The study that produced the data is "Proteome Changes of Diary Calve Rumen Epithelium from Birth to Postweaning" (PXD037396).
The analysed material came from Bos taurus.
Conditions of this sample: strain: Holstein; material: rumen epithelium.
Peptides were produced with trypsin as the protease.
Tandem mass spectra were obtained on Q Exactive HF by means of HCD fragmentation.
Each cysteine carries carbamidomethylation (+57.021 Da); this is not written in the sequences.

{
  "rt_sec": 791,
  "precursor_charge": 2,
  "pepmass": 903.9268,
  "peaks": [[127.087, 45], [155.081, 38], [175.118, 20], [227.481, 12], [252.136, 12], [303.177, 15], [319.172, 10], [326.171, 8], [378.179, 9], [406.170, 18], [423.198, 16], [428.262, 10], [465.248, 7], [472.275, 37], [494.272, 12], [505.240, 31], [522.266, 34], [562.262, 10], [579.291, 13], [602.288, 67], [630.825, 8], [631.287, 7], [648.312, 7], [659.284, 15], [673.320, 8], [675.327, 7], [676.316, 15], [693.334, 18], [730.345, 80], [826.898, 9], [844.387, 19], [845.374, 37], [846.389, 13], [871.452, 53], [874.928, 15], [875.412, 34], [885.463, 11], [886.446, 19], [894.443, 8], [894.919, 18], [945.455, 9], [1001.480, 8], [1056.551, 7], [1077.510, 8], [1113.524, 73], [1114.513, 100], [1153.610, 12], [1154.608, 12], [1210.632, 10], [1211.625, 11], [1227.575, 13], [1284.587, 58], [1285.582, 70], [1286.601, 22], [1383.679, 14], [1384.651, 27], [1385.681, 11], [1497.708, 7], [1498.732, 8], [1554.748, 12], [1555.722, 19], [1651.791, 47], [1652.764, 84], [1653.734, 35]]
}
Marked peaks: nothing assigned
Best candidate: unknown
Measured neutral mass: 1805.839 Da